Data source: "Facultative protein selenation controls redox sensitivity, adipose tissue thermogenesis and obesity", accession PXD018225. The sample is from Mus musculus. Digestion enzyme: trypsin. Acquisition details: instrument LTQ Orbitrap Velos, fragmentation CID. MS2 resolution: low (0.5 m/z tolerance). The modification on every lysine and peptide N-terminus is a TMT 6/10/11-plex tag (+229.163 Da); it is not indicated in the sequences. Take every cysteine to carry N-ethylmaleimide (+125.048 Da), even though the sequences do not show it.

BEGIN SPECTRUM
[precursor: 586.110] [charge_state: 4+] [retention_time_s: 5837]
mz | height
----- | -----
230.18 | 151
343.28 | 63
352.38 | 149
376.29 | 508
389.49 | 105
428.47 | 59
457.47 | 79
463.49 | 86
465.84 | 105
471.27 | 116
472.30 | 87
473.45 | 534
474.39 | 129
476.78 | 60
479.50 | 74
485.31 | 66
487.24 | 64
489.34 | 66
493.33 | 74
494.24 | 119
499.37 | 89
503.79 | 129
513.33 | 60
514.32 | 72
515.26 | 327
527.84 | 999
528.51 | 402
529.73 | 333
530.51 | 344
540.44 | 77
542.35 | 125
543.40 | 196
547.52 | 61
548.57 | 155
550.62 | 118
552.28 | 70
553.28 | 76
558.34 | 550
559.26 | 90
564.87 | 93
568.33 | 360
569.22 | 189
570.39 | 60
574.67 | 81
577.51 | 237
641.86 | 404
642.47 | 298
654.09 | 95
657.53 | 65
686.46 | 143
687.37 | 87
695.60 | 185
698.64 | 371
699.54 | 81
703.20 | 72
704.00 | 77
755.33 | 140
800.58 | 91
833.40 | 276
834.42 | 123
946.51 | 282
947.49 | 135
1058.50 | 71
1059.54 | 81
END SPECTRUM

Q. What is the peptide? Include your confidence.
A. LDDLFILVEPSHKK
Conf.: high
Alternatives: none in contention

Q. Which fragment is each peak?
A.
  343.28 b1
  376.29 y1
  428.47 y7(3+)
  479.50 y4(2+)
  503.79 y9(3+)
  527.84 y5(2+)
  530.51 b7(2+)
  641.86 y7(2+)
  686.46 b4
  698.64 y8(2+)
  755.33 y9(2+)
  833.40 b5
  834.42 b5+i
  946.51 b6
  947.49 b6+i
  1059.54 b7

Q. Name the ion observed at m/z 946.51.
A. The peak at m/z 946.51 comes from b6, that is, the first 6 residues (LDDLFI), charge 1+.